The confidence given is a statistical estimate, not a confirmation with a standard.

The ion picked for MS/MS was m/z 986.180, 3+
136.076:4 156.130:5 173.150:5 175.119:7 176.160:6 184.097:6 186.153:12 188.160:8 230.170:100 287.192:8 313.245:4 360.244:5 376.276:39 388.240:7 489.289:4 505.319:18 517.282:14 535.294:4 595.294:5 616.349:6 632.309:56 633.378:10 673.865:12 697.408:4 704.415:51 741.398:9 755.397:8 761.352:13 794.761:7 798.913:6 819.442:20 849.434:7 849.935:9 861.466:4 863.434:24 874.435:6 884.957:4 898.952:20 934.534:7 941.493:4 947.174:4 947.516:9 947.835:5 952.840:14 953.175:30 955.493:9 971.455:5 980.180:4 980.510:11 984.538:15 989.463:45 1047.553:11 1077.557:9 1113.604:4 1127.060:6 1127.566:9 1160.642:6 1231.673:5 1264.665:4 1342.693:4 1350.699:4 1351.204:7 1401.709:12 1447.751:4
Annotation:
| m/z | ion |
|---|---|
| 376.276 | y1 |
| 505.319 | y2 |
| 633.378 | y3 |
| 704.415 | y4 |
| 819.442 | y5 |
| 1047.553 | y6 |
| 1160.642 | y7 |
| 1231.673 | y8 |
| 1447.751 | y10 |
| 984.538 | y12^2 |
| 287.192 | b1 |
| 388.240 | b2 |
| 517.282 | b3 |
| 632.309 | b4 |
| 761.352 | b5 |
| 874.435 | b6 |
| 989.463 | b7 |
| 673.865 | b8^2 |
| 755.397 | b9^2 |
| 798.913 | b10^2 |
| 863.434 | b11^2 |
| 898.952 | b12^2 |
| 955.493 | b13^2 |
| 1127.060 | b15^2 |
| 971.455 | b7-H2O |
| 360.244 | a2 |
| 489.289 | a3 |
| 980.180 | parent-H2O^3 |
| 980.510 | parent-NH3^3 |
| 136.076 | Imm-Y |
| 230.170 | whole tag |
| 1127.566 | b15^2+i |
Putative IDs:
- (tmt)-GTEDELDK(tmt)YSEALK(succ)DAQEK(tmt) (strong, 90%)
Modifications: a TMT 6/10/11-plex tag on the N-terminus, a TMT 6/10/11-plex tag on K8, succinylation on K14 and a TMT 6/10/11-plex tag on K19; Formula: C119[13C]12H209N26[15N]3O47; Calculated monoisotopic mass: 2955.5169 Da; Matched intensity: 71%; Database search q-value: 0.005; Precursor neutral mass: 2955.518 Da; Order not fixed by the main ion series: none

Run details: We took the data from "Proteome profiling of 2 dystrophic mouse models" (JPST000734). Sample origin: Mus musculus. The sample: strain: C57BL/6 background; material: tibialis anterior muscle; health: mixed: healthy and Duchenne muscular dystrophy models; time: 80 weeks of age; multiplexed genotypes: wild type, mdx, mdx52 (3 mice each); fraction: IEF fraction 12. The proteins underwent trypsin digestion. MS/MS on Q Exactive, fragmentation by HCD.